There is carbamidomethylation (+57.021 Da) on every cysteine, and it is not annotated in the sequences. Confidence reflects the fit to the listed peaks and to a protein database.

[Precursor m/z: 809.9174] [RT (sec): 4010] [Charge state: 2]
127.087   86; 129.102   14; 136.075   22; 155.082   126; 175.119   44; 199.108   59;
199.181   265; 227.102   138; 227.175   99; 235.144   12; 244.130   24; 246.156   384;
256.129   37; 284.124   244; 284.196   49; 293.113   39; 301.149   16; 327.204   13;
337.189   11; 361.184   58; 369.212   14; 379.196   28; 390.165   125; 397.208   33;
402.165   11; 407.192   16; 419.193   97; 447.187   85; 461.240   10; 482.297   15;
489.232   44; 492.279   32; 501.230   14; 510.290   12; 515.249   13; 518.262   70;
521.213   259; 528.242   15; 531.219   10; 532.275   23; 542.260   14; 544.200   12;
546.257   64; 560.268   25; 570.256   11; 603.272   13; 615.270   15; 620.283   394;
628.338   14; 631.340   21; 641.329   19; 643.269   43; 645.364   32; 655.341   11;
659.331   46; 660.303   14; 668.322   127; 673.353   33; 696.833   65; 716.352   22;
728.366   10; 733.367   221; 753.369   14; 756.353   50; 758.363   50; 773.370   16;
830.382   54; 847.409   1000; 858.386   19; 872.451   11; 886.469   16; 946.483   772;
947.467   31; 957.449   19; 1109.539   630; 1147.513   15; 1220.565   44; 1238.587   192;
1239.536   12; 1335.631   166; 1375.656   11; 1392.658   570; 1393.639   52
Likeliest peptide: LLGPEYVNLVCDAR
Posterior probability: 99%
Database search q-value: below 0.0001
Protein match: phosphoserine transaminase (SMACR_04494, A0A8S9A163)
Protein positions: 150-163
Neutral mass: 1617.820 Da
Stretches of unproven order: none
Peak labels: GP-CO internal = 127.087, Imm-Y = 136.075, GP internal = 155.082, y1 = 175.119, PE-CO internal = 199.108, a2 = 199.181, PE internal = 227.102, b2 = 227.175, y2 = 246.156, GPE internal = 284.124, b3 = 284.196, EY internal = 293.113, VNL internal = 327.204, y3 = 361.184, PEY internal = 390.165, LGPE internal = 397.208, GPEY internal = 447.187, a5 = 482.297, PEYV internal = 489.232, b5-H2O = 492.279, b5 = 510.290, y4 = 521.213, y5 = 620.283, a6 = 645.364, b6-H2O = 655.341, y11^2+ = 668.322, b6 = 673.353, y12^2+ = 696.833, y6 = 733.367, y13^2+ = 753.369, y7-NH3 = 830.382, y7 = 847.409, b8 = 886.469, y8 = 946.483, y9 = 1109.539, y10-H2O = 1220.565, y10 = 1238.587, y11 = 1335.631, y12 = 1392.658

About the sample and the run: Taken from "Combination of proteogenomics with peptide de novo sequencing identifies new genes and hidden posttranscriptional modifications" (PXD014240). Sample organism: Sordaria macrospora. The sample: strain: R19027 (wild type); genotype: wild type; genome: PRJNA391581; material: mycelium; time: 7 days; medium: BMM liquid medium; method: trypsin digestion, pH 8. The peptides come from proteins digested with trypsin.